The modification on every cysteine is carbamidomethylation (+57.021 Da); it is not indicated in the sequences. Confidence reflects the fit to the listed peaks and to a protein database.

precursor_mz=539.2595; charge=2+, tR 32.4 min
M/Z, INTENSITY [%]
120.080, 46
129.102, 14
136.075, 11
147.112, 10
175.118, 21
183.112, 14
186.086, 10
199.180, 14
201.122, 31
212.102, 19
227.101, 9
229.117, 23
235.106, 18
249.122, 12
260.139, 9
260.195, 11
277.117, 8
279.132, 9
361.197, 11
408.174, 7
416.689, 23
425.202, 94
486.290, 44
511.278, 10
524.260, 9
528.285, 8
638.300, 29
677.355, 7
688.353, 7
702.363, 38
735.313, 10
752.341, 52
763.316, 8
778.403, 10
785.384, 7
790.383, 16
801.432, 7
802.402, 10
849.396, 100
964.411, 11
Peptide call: IDPNNYWR [99%]
Elemental formula: C49H68N14O14; Theoretical neutral mass: 1076.5039 Da; Mass error: +0.5 ppm; Matched intensity: 54%; Cleavages seen: 6 of 7; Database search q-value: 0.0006; Protein match: CRAL-TRIO domain-containing protein (C11H1.9, Q5WRP2); Location: 272-279; Organism: Caenorhabditis elegans; Neutral mass: 1076.504 Da; Order taken from the database: I1-D2
Peak identities: immonium Y = 136.08; y(1) = 175.12; a(2) = 201.12; internal PN = 212.10; b(2) = 229.12; y(2) = 361.20; y(6)-NH3++ = 416.69; y(6)++ = 425.20; y(3) = 524.26; y(4) = 638.30; y(5)-NH3 = 735.31; y(5) = 752.34; y(6) = 849.40

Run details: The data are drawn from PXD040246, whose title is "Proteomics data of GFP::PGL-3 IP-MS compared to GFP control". Derived from Caenorhabditis elegans. Experimental condition: material: embryos; treatment: heat stress (26 °C); extract: GFP-Trap immunoprecipitation. The proteins underwent trypsin digestion. Fragmentation was carried out by HCD, with Orbitrap Exploris 480 as the instrument.